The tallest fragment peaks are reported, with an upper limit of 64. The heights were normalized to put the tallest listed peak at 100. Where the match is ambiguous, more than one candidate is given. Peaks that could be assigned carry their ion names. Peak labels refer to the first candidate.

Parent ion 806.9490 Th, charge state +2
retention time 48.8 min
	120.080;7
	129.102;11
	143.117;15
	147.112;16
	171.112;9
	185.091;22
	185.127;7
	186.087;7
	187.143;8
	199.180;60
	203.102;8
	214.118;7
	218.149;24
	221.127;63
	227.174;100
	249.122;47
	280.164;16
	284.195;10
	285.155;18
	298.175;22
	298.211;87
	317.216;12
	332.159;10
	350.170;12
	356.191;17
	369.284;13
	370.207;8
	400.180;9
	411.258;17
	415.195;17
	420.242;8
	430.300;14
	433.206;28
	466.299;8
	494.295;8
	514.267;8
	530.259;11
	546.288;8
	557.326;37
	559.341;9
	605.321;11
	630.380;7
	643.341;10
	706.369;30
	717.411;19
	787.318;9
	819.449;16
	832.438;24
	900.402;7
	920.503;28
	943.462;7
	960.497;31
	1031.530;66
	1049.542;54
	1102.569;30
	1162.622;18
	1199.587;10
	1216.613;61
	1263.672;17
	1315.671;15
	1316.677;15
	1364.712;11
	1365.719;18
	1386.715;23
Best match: unidentified
Measured neutral mass: 1611.883 Da

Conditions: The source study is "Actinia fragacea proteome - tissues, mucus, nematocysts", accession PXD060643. Source organism: Actinia fragacea. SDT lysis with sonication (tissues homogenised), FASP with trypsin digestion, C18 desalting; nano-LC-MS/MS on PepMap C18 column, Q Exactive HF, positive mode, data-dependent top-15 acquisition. Proteolysis: trypsin. These spectra were measured on Q Exactive HF.